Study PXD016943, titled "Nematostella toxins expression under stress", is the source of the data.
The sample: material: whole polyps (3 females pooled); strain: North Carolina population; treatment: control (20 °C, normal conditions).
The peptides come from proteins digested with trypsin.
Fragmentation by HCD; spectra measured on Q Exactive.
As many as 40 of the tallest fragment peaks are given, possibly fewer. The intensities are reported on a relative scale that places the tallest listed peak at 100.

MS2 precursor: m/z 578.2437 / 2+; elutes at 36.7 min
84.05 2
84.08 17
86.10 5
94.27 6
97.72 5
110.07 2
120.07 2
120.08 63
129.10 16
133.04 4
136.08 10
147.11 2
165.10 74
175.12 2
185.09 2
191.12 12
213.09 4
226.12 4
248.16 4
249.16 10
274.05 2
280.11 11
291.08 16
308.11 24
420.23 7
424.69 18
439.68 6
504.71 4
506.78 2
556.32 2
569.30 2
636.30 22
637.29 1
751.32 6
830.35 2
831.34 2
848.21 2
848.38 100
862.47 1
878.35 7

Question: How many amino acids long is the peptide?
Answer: Residues: 10.

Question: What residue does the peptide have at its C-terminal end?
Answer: The residue is arginine (R).

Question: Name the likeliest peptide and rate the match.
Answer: FC(cam)PDSETGSR (confidence 0.99)

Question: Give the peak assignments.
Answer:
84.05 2 imm E-H2O
84.08 17 unassigned
86.10 5 unassigned
94.27 6 unassigned
97.72 5 unassigned
110.07 2 unassigned
120.07 2 unassigned
120.08 63 imm F
129.10 16 unassigned
133.04 4 imm C(cam)
136.08 10 unassigned
147.11 2 unassigned
165.10 74 unassigned
175.12 2 y_1
185.09 2 int PD-CO
191.12 12 unassigned
213.09 4 int PD
226.12 4 unassigned
248.16 4 unassigned
249.16 10 unassigned
274.05 2 unassigned
280.11 11 a_2
291.08 16 unassigned
308.11 24 b_2
420.23 7 y_4
424.69 18 y_8++
439.68 6 unassigned
504.71 4 y_9++
506.78 2 unassigned
556.32 2 unassigned
569.30 2 unassigned
636.30 22 y_6
637.29 1 unassigned
751.32 6 y_7
830.35 2 unassigned
831.34 2 y_8-NH3
848.21 2 unassigned
848.38 100 y_8
862.47 1 unassigned
878.35 7 unassigned